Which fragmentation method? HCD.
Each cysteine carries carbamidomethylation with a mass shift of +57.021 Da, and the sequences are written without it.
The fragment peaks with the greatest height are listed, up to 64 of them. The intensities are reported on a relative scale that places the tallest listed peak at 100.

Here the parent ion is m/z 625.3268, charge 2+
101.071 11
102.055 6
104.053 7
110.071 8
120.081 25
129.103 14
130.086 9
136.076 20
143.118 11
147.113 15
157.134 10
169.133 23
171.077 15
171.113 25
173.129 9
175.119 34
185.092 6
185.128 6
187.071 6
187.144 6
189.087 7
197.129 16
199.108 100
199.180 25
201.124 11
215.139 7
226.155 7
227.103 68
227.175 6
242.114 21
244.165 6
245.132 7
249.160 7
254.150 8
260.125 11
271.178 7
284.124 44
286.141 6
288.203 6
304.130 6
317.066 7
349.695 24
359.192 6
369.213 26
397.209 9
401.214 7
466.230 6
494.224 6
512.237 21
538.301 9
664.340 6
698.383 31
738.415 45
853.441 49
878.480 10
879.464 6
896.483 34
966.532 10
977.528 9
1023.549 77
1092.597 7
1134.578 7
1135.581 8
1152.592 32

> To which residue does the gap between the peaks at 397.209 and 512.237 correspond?
They sit 115.028 apart, and that matches aspartate (D) (residue mass 115.027).

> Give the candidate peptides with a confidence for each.
PEGLDISYSLR (prob. 0.99)

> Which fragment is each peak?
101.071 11 ?
102.055 6 imm. E
104.053 7 ?
110.071 8 ?
120.081 25 ?
129.103 14 ?
130.086 9 ?
136.076 20 imm. Y
143.118 11 int GL-CO
147.113 15 ?
157.134 10 ?
169.133 23 ?
171.077 15 ?
171.113 25 int GL
173.129 9 int IS-CO
175.119 34 y1
185.092 6 ?
185.128 6 ?
187.071 6 int EG
187.144 6 ?
189.087 7 ?
197.129 16 ?
199.108 100 a2
199.180 25 ?
201.124 11 int IS
215.139 7 ?
226.155 7 ?
227.103 68 b2
227.175 6 ?
242.114 21 ?
244.165 6 ?
245.132 7 ?
249.160 7 ?
254.150 8 ?
260.125 11 ?
271.178 7 y2-NH3
284.124 44 b3
286.141 6 int GLD
288.203 6 y2
304.130 6 ?
317.066 7 ?
349.695 24 ?
359.192 6 ?
369.213 26 a4
397.209 9 b4
401.214 7 ?
466.230 6 ?
494.224 6 b5-H2O
512.237 21 b5
538.301 9 y4
664.340 6 ?
698.383 31 ?
738.415 45 y6
853.441 49 y7
878.480 10 ?
879.464 6 ?
896.483 34 ?
966.532 10 y8
977.528 9 ?
1023.549 77 y9
1092.597 7 ?
1134.578 7 y10-H2O
1135.581 8 y10-H2O isotope
1152.592 32 y10

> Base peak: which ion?
The annotation at m/z 199.108 is a2, which stands for the first 2 residues (PE), charge 1+, minus CO.

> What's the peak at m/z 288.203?
The peak at m/z 288.203 is assigned to y2, which represents the last 2 residues (LR), charge 1+.